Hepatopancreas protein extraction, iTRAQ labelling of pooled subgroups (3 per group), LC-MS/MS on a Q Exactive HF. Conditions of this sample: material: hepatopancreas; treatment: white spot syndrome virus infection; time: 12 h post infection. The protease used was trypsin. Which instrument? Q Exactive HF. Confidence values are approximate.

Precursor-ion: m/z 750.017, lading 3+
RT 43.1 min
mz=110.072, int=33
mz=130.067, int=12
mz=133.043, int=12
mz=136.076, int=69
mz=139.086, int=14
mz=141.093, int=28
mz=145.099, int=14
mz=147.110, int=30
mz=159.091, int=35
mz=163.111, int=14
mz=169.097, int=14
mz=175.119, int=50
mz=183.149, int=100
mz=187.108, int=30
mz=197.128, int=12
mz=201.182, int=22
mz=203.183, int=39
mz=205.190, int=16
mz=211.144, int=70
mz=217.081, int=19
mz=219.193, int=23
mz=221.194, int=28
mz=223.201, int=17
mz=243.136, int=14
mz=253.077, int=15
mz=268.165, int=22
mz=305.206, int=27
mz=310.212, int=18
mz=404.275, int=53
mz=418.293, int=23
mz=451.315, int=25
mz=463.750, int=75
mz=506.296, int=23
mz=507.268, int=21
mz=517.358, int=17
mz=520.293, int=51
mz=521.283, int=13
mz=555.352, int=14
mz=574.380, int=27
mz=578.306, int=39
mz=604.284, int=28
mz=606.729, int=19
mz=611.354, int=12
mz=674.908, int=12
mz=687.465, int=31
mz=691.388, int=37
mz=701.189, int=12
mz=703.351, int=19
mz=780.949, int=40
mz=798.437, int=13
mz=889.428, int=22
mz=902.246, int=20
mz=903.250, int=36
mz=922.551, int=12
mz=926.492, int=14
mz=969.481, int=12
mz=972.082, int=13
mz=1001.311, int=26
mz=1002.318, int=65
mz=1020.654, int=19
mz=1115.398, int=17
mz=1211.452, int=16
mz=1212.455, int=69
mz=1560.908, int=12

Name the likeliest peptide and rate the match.
- [iTRAQ8plex]-SDALYDC[Carbamidomethyl]TEWVYHER, 0.99

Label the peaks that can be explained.
136.076 Y immonium, 175.119 y1, 578.306 b3, 691.388 b4, 159.091 W immonium, 110.072 H immonium, 604.284 y4, 889.428 y6, 507.268 b2, 703.351 y5, 133.043 C(cam) immonium, 969.481 b6

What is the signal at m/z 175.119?
m/z 175.119, ion y1, the last residue (R), charge 1+.

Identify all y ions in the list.
y1, y4, y5 and y6.

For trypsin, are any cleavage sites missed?
No missed sites.